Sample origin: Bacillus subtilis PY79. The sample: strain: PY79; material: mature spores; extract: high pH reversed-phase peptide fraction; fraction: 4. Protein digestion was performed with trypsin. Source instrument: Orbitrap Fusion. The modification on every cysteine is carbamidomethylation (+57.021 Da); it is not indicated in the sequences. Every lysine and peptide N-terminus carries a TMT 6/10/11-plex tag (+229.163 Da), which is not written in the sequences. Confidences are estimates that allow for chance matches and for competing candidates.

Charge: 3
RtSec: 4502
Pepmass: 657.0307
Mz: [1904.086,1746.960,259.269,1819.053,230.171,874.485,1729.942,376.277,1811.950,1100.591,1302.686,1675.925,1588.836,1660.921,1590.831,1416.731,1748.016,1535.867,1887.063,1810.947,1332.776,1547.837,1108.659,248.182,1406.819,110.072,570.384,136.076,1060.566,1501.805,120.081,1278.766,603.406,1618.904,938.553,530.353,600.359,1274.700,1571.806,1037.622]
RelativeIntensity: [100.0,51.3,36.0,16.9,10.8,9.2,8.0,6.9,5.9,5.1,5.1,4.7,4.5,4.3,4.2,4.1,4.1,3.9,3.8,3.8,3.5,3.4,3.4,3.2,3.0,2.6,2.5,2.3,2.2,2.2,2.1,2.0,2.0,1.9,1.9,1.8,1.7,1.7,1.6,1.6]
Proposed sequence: GM(+15.99)EQAVAVAIENLK with a sodium ion in place of a proton (+21.982 Da) (unlocalised), tentative
Fragment matches:
230.17 → intact tag
376.28 → y1
603.41 → y3
938.55 → y6
1037.62 → y7
1108.66 → y8
1278.77 → y10
1302.69 → b11-CH4SO
1406.82 → y11
1416.73 → b12-CH4SO
1535.87 → y12
1618.90 → y13-CH4SO